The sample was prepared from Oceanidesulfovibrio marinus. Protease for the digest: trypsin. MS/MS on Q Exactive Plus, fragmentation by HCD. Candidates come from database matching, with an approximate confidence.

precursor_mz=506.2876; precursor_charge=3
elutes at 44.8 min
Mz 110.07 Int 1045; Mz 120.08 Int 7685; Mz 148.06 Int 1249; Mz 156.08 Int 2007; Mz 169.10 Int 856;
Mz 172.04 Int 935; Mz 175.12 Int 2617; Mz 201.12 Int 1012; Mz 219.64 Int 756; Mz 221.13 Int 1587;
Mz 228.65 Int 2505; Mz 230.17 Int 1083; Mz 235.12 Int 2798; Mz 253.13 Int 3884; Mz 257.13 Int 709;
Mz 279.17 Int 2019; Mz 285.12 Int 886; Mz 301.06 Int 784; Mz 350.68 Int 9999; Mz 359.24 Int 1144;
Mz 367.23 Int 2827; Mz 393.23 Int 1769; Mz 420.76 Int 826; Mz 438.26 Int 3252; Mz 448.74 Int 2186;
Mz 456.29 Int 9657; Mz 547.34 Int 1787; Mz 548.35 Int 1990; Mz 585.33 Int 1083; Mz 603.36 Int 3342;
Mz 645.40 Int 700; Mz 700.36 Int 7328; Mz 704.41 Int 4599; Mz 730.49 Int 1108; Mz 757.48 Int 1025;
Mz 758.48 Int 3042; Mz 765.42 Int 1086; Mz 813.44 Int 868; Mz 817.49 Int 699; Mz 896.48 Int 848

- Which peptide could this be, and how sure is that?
  (+229.16)-HAFDITFPALR - high, 99%

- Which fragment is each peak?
  175.12 -> y1 | 359.24 -> y3 | 456.29 -> y4 | 228.65 -> y4 2+ | 603.36 -> y5 | 704.41 -> y6 | 817.49 -> y7 | 367.23 -> b1 | 438.26 -> b2 | 219.64 -> b2 2+ | 585.33 -> b3 | 700.36 -> b4 | 350.68 -> b4 2+ | 813.44 -> b5 | 896.48 -> b6-H2O | 448.74 -> b6-H2O 2+ | 169.10 -> internal PA | 110.07 -> immonium H | 120.08 -> immonium F | 230.17 -> whole tag

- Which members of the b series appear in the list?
  b1, b2, b3, b4 and b5.